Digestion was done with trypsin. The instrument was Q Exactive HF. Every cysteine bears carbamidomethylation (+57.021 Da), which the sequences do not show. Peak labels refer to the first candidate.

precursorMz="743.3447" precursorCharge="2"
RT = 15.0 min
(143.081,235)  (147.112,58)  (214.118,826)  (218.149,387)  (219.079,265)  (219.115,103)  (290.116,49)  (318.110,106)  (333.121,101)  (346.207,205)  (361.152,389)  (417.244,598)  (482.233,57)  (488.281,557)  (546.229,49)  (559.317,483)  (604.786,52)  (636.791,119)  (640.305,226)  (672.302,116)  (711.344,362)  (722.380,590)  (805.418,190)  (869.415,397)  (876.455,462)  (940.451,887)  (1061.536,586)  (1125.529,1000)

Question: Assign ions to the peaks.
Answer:
1125.53 y11
940.45 y9
214.12 b3
417.24 y4
722.38 y7
1061.54 y11-CH4SO
488.28 y5
559.32 y6
876.46 y9-CH4SO
869.42 y8
361.15 b4
218.15 y2
711.34 precursor-CH4SO++
219.08 int. AM(+15.99)
143.08 b2
640.31 y13-CH4SO++
346.21 y3
805.42 y8-CH4SO
636.79 y12++
672.30 y13++
333.12 int. M(+15.99)GQ
147.11 y1
482.23 b6-CH4SO
604.79 y12-CH4SO++
290.12 int. AAM(+15.99)
546.23 b6

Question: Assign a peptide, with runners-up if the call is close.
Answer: AAAM(+15.99)GQAM(+15.99)YAAAQAK
Certainty: 99%